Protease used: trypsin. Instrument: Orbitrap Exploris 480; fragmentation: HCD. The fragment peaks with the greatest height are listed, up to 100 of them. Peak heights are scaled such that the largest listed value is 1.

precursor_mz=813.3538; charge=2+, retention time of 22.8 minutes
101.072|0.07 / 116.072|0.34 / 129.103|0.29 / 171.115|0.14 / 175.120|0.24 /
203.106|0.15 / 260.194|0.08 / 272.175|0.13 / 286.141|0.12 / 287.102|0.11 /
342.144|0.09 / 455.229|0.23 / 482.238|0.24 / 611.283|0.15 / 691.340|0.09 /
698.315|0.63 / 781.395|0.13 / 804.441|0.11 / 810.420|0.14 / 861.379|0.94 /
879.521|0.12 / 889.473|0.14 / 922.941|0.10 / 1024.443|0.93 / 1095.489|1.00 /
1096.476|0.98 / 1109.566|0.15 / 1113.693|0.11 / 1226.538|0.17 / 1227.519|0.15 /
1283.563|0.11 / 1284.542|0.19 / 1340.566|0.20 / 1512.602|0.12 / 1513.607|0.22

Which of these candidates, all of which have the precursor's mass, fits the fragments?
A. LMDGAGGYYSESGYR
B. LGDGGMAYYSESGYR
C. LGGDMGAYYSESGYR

B

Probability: 99%
Ions assigned: {"171.115": "b2", "175.120": "y1", "286.141": "b3", "287.102": "internal GDGG", "482.238": "y4", "611.283": "y5", "698.315": "y6", "861.379": "y7", "1024.443": "y8", "1095.489": "y9", "1340.566": "y12", "1512.602": "y14", "1513.607": "y14 13C"}